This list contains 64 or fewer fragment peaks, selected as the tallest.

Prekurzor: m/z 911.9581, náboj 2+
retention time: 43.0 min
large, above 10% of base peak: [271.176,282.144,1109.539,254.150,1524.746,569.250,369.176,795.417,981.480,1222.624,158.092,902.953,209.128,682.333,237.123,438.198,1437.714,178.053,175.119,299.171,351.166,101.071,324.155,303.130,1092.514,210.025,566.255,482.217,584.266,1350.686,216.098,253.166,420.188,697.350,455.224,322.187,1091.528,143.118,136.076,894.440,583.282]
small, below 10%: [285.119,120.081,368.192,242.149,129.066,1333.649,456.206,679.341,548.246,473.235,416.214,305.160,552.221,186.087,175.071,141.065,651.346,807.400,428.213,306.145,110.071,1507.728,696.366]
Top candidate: [Carbamidomethyl]-QISSQIQADLISC[Carbamidomethyl]FR (0.35)
Observed mass: 1821.902 Da
What each peak is: imm Q (101.071); imm F (120.081); a1 (158.092); int(SS) (175.071); y1 (175.119); b1 (186.087); int(SQ) (216.098); int(QI) (242.149); a2 (271.176); b2-NH3 (282.144); int(SSQ-H2O) (285.119); b2 (299.171); int(SSQ) (303.130); y2-NH3 (305.160); y2 (322.187); b3-H2O (368.192); b3-NH3 (369.176); int(ISSQ) (416.214); int(IQAD) (428.213); b4-H2O (455.224); b4-NH3 (456.206); b4 (473.235); y3 (482.217); y4-NH3 (552.221); y4 (569.250); b5-H2O (583.282); b5-NH3 (584.266); y5 (682.333); b6-H2O (696.366); b6-NH3 (697.350); y6 (795.417); prec-H2O^2 (902.953); y8 (981.480); y9-H2O (1091.528); y9-NH3 (1092.514); y9 (1109.539); y10 (1222.624); y11-NH3 (1333.649); y11 (1350.686); y12 (1437.714); y13-NH3 (1507.728); y13 (1524.746)

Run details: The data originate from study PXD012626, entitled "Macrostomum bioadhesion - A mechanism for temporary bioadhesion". The sample under study is from Macrostomum lignano. Conditions of this sample: strain: DV1; material: adhesive footprints. The protease used was trypsin. For these measurements the instrument was Q Exactive and fragmentation was done by HCD.